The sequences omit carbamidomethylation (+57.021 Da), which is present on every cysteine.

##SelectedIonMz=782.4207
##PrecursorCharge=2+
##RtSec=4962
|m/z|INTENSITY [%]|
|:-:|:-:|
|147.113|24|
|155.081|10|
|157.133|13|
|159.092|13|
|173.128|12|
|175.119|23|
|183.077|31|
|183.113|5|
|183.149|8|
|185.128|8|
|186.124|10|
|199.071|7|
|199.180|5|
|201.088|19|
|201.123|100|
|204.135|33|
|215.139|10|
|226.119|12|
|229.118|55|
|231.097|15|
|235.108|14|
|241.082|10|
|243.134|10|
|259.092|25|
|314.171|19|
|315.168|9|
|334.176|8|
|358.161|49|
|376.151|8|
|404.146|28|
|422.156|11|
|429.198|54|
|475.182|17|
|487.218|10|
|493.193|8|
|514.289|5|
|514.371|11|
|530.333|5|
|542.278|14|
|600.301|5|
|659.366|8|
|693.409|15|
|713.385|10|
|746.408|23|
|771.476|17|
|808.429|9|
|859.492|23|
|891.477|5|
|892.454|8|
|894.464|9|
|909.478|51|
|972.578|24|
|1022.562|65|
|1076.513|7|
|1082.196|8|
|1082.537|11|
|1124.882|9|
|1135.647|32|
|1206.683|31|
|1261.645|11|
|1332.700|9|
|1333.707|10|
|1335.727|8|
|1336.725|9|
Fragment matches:
- 201.123: a2
- 1022.562: y9
- 229.118: b2
- 429.198: b4
- 909.478: y8
- 358.161: b3
- 204.135: y2
- 1135.647: y10
- 183.077: int EA-18
- 1206.683: y11
- 147.113: y1
- 201.088: int EA
- 314.171: int LEA
- 693.409: y6
- 542.278: b5
- 235.108: int SF
- 157.133: int AL-28
- 1261.645: b11
- 215.139: int IT
- 243.134: int LE
- 186.124: y2-18
- 808.429: y7
- 1336.725: y12 iso1
- 1335.727: y12
- 185.128: int AL
- 659.366: y12-18^2
- 892.454: y8-17
- 334.176: int SFV
- 891.477: y8-18
- 514.289: a5
Rank 1: DLEALITDRSFVGK (0.99)
Calculated monoisotopic mass: 1562.8304 Da | Mass error: -2.3 ppm | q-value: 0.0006 | From protein: Phosphoglucomutase-1 (PGM1, F6X8Q2) | Species: Equus caballus | Neutral mass: 1562.827 Da | Order not fixed by the main ion series: D1-L2, R9-F11

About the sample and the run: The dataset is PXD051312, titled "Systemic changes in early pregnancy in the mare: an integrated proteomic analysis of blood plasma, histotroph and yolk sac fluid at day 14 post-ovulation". Taxonomy: Equus caballus. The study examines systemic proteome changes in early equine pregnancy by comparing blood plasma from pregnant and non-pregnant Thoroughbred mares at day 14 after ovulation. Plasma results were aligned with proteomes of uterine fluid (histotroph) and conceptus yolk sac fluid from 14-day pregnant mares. Protease for the digest: trypsin. Tandem mass spectra were obtained by HCD.